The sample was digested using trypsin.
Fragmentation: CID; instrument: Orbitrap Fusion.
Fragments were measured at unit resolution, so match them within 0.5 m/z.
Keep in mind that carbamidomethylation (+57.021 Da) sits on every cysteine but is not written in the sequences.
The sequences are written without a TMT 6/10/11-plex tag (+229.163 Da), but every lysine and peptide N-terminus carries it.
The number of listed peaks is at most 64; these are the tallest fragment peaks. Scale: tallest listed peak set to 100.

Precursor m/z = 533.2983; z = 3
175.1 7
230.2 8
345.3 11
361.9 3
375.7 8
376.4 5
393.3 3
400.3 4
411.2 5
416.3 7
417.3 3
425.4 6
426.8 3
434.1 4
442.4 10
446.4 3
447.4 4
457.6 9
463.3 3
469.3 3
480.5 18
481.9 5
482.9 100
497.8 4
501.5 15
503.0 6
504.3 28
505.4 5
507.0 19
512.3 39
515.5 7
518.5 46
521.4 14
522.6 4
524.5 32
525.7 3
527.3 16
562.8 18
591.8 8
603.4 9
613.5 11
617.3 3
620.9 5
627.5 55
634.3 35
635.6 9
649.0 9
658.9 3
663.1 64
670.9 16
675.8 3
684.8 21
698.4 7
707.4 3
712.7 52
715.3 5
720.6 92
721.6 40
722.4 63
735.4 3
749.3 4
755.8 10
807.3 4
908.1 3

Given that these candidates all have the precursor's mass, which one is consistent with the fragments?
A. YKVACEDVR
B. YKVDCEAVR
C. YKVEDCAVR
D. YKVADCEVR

Option B, YKVDCEAVR.

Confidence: 99%
Fragment annotation:
ion	m/z
y1	175.1
y3	345.3
b1	393.3
b4^2	482.9
prec-H2O^3	527.3
b5^2	562.8
y8^2	603.4
b6^2	627.5
y5	634.3
b7^2	663.1
b8^2	712.7
a2	722.4
y6	749.3